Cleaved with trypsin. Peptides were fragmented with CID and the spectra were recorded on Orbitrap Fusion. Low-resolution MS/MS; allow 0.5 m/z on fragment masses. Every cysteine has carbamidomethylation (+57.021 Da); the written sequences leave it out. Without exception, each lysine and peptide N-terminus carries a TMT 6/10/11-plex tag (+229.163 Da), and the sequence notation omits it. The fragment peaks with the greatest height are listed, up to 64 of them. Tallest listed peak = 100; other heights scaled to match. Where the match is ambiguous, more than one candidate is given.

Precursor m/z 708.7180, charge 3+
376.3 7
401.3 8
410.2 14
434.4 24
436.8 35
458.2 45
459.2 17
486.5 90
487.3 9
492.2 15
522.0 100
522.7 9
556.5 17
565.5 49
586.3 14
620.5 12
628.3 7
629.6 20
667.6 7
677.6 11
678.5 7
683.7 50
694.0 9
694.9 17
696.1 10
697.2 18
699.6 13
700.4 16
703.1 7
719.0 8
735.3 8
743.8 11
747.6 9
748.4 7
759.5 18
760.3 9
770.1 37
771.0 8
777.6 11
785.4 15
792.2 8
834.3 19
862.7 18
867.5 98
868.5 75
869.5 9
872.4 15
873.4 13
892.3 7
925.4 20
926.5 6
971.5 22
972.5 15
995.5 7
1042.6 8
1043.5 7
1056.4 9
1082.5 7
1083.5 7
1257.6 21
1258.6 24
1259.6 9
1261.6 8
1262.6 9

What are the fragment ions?
y4 458.2; y5 +Q 586.3; y8 +PAL 867.5; y8++ 434.4; y9 +Q 995.5; y10 +S 1082.5; y13++ +LVA 683.7; b4 628.3; b5 +M 759.5; b6 +L 872.4; b6++ 436.8; b7 +V 971.5; b7++ 486.5; b8 +A 1042.6; b8++ 522.0; b9++ +S 565.5; b10 +Q 1257.6; b10++ 629.6; b13++ +PAL 770.1; b9-H2O++ 556.5; b10-H2O++ 620.5; y3 or b2 401.3; b15++ or y16++ 862.7; y4 isotope 459.2; b7 isotope 972.5

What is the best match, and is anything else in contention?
{"GNNIMLVASQPALQGPER": "very high, 99%"}

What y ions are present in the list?
y4, y5, y8, y9, y10 and y13.

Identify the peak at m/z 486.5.
The annotation at m/z 486.5 is b7++, which stands for the first 7 residues (GNNIMLV), charge 2+.

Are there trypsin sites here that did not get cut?
Missed cleavages: none.

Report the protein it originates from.
Basement membrane-specific heparan sulfate proteoglycan core protein (HSPG2, P98160), residues 1439 to 1456.